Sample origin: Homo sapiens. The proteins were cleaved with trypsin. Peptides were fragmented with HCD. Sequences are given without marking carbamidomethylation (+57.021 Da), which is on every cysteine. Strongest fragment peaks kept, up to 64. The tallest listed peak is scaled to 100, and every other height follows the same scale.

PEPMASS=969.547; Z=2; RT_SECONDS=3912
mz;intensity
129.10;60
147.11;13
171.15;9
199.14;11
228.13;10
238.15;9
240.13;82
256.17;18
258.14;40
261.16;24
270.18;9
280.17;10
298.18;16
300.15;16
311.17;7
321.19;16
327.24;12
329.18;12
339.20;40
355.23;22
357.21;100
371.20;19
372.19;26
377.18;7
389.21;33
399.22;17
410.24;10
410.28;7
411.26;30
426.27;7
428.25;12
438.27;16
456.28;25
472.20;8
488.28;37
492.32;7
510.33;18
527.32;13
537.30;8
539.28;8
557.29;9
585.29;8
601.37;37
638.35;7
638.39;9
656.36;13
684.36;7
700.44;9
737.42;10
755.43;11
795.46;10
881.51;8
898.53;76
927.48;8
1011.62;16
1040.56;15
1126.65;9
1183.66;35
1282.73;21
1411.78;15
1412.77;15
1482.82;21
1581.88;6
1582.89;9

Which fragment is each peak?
{"129.10": "y1-18", "147.11": "y1", "171.15": "internal VV-28", "199.14": "internal VV", "228.13": "internal VQ", "240.13": "b2-18", "258.14": "b2", "261.16": "y2", "270.18": "internal VVA", "280.17": "internal PTV-18", "298.18": "internal PTV", "300.15": "internal VAE", "327.24": "internal KVV", "339.20": "b3-18", "357.21": "b3", "371.20": "y3-18", "372.19": "y3-17", "389.21": "y3", "399.22": "internal VVAE", "411.26": "internal IPTV", "438.27": "b4-18", "456.28": "b4", "488.28": "y4", "510.33": "internal PTVLV", "527.32": "b5", "601.37": "y5", "638.35": "b6-18", "638.39": "internal PTVLVQ", "656.36": "b6", "700.44": "y6", "737.42": "b7-18", "755.43": "b7", "881.51": "y8-17", "898.53": "y8", "927.48": "b9", "1011.62": "y9", "1040.56": "b10", "1126.65": "y10", "1183.66": "y11", "1282.73": "y12", "1411.78": "y13", "1412.77": "y13 13C", "1482.82": "y14", "1581.88": "y15", "1582.89": "y15 13C"}

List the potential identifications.
* EKVVAEVGDIPTVLVQNK (prob. 0.99)